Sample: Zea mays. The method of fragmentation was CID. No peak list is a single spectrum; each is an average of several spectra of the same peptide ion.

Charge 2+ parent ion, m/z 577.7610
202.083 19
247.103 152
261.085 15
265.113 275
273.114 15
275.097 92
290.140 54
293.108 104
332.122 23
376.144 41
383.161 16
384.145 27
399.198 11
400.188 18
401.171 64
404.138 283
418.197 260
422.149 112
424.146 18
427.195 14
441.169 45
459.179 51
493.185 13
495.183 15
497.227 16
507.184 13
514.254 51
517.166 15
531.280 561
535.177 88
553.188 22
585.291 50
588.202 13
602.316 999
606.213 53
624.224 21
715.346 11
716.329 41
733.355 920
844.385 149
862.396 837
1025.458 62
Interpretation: EYEMALQDR
Estimated confidence: firm
Mods: none
Calculated monoisotopic mass: 1153.5074 Da
Cleavages seen: 7 of 8
Order not shown by the fragments: D8-R9
Annotation: 290.140 (y2) | 418.197 (y3) | 531.280 (y4) | 602.316 (y5) | 733.355 (y6) | 862.396 (y7) | 1025.458 (y8) | 293.108 (b2) | 422.149 (b3) | 553.188 (b4) | 624.224 (b5) | 273.114 (y2-NH3) | 400.188 (y3-H2O) | 401.171 (y3-NH3) | 514.254 (y4-NH3) | 585.291 (y5-NH3) | 715.346 (y6-H2O) | 716.329 (y6-NH3) | 844.385 (y7-H2O) | 275.097 (b2-H2O) | 404.138 (b3-H2O) | 535.177 (b4-H2O) | 606.213 (b5-H2O) | 265.113 (a2) | 261.085 (internal EM) | 332.122 (internal EMA) | 424.146 (internal YEM) | 495.183 (internal YEMA)